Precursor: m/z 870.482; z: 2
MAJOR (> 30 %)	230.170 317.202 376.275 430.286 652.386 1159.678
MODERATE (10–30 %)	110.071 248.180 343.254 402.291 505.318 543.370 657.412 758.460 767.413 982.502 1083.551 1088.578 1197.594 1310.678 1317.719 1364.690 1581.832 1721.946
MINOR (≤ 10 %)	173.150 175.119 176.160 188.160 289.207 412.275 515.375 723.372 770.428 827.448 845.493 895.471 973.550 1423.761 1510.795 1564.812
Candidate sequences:
1. [TMT6plex]-SIINTSQDFEK[TMT6plex] 0.99
Elemental formula: C71[13C]8H128N16[15N]2O25
Share of listed intensity explained: 74%
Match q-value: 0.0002
Ion assignments:
cleaved tag: 230.170
a1: 289.207
b1: 317.202
y1: 376.275
a2: 402.291
b2-H2O: 412.275
b2: 430.286
y2: 505.318
a3: 515.375
b3: 543.370
y3: 652.386
b4: 657.412
b5: 758.460
y4: 767.413
b6: 845.493
y5: 895.471
b7: 973.550
y6: 982.502
y7: 1083.551
b8: 1088.578
y8: 1197.594
y9: 1310.678
b10: 1364.690
y10: 1423.761

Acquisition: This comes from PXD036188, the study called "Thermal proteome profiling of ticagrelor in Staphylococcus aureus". The origin of the sample is Staphylococcus aureus. Sample conditions: tmt mix: ticagrelor doses and temperatures (2D thermal proteome profiling). Digestion protease: trypsin. Spectra from Q Exactive.